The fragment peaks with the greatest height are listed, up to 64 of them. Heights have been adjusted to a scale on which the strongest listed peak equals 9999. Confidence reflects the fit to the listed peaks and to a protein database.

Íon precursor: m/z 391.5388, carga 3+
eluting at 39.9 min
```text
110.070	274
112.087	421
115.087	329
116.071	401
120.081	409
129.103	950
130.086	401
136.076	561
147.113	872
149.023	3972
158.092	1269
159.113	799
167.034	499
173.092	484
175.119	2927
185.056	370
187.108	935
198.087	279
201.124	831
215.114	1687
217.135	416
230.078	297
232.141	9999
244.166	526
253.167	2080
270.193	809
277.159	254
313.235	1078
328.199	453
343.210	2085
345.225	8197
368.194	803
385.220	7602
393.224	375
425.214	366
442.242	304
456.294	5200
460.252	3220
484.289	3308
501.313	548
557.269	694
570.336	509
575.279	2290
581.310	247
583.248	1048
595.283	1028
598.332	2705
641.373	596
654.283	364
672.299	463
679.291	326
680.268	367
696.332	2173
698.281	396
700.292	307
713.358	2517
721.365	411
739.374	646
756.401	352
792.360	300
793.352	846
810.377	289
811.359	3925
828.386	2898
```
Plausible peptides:
  LRDVNDDIGR - secure, 99%
PTMs: none
Precursor mass error: +0.0 ppm
Bonds covered: 8 of 9
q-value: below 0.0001
Observed mass: 1171.595 Da
Ions assigned:
- y2, 232.141
- y3, 345.225
- b3, 385.220
- a4, 456.294
- b7-NH3, 811.359
- b4, 484.289
- y4, 460.252
- y1, 175.119
- b7, 828.386
- b5, 598.332
- b6, 713.358
- y5, 575.279
- b6-NH3, 696.332
- b2-NH3, 253.167
- y2-NH3, 215.114
- y1-NH3, 158.092
- b2, 270.193
- b3-NH3, 368.194
- y5-H2O, 557.269
- a5, 570.336
- y6-NH3, 672.299
- y3-NH3, 328.199
- immonium R-NH3, 112.087
- y4-H2O, 442.242
- int ND, 230.078
- b7-H2O, 810.377
- b5-NH3, 581.310

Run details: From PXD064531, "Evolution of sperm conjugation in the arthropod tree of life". The sample: organism: Cuerna striata; material: spermatostyles (pooled from several males); extract: SDS-PAGE gel slice, in-gel tryptic digest; fraction: gel slice 2. Peptides were produced with trypsin as the protease. Instrument used: Orbitrap Fusion Lumos.